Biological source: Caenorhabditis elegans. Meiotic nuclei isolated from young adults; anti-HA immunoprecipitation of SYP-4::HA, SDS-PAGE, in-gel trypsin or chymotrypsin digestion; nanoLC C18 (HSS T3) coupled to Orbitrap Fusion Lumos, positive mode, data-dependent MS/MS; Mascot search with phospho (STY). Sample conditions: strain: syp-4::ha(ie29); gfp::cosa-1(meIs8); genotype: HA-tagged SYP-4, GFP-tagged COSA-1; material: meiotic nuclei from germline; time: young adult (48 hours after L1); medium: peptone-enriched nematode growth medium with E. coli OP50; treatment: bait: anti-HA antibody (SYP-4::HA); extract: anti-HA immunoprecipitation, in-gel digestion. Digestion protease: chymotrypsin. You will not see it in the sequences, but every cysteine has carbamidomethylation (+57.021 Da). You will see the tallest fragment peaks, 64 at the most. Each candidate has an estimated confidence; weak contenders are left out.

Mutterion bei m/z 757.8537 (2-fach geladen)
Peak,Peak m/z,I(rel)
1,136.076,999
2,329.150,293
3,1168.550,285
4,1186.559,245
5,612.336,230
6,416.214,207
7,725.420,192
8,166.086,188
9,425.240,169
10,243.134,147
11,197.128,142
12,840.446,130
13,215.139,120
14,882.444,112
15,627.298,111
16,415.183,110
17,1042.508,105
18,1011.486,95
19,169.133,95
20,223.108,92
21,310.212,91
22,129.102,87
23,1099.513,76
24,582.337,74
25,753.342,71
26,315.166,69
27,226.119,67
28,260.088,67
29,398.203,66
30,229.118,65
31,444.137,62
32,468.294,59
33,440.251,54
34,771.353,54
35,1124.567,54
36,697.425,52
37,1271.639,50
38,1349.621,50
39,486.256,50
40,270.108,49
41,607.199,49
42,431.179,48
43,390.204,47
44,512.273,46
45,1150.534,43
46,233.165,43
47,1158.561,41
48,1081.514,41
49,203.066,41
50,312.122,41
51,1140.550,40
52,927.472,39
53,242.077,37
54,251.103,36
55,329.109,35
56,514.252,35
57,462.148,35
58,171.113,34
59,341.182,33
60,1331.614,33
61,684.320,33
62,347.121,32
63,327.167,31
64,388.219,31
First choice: KDTAPVLDSDGSYF
Posterior probability: 0.99
Other candidates: nothing close
PTMs: none
Elemental formula: C67H99N15O25
Calculated mass: 1513.6937 Da
Error: -0.5 ppm
Measured neutral mass: 1513.693 Da
Explained peaks:
166.086,y1
329.150,y2
416.214,b4
612.336,b6
725.420,b7
840.446,b8
927.472,b9
1042.508,b10
1186.559,b12
1349.621,b13
226.119,b2-H2O
327.167,b3-H2O
398.203,b4-H2O
1081.514,b11-H2O
1168.550,b12-H2O
1331.614,b13-H2O
388.219,a4
697.425,a7
1158.561,a12
169.133,PV-CO internal
197.128,PV internal
203.066,DS internal
223.108,SY-CO internal
229.118,LD internal
242.077,SDG-H2O internal
251.103,SY internal
260.088,SDG internal
310.212,PVL internal
347.121,SDGS internal
425.240,PVLD internal
431.179,LDSD internal
512.273,PVLDS internal
627.298,PVLDSD internal
136.076,imm. Y